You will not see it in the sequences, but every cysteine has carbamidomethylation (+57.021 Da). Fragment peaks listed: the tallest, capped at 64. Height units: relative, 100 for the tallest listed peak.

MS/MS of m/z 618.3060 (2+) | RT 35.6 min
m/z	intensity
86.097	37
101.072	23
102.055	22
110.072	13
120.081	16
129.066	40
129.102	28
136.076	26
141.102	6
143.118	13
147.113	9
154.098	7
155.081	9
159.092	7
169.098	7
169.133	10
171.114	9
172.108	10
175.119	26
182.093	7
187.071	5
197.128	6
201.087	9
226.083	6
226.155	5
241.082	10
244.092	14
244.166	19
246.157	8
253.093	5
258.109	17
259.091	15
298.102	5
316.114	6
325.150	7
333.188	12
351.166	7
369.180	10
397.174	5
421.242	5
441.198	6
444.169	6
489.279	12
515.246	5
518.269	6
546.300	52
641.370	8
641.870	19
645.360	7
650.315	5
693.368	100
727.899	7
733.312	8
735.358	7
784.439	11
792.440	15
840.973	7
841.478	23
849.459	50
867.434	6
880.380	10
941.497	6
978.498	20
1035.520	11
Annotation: y1 175.119; y2 246.157; y3 333.188; y5 489.279; y6 546.300; y7 693.368; y8 792.440; y9 849.459; y10 978.498; b2 129.066; b3 258.109; b5 444.169; a2 101.072; EG internal 187.071; AE internal 201.087; EE-H2O internal 241.082; EE internal 259.091; EEG-H2O internal 298.102; EEG internal 316.114; E immonium 102.055; F immonium 120.081
Suggested sequence: GAEEGVFGGVSAR
Match probability: 99%
PTMs: none | Theoretical neutral mass: 1234.5942 Da | Error: +2.6 ppm | Intensity explained: 52% | Bond coverage: 10 of 12 | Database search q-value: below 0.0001 | Protein: Phospholipase D-like domain-containing protein (FRAAL4302, Q0RHS9) | Position in protein: 62-74

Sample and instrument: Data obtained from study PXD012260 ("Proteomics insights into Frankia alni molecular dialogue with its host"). Species: Frankia alni ACN14a. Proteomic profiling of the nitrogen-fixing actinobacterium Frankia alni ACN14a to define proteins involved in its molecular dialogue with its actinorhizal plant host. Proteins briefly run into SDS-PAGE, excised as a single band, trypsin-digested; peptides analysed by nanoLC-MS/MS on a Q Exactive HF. The sample: strain: ACN14a. enzyme=trypsin.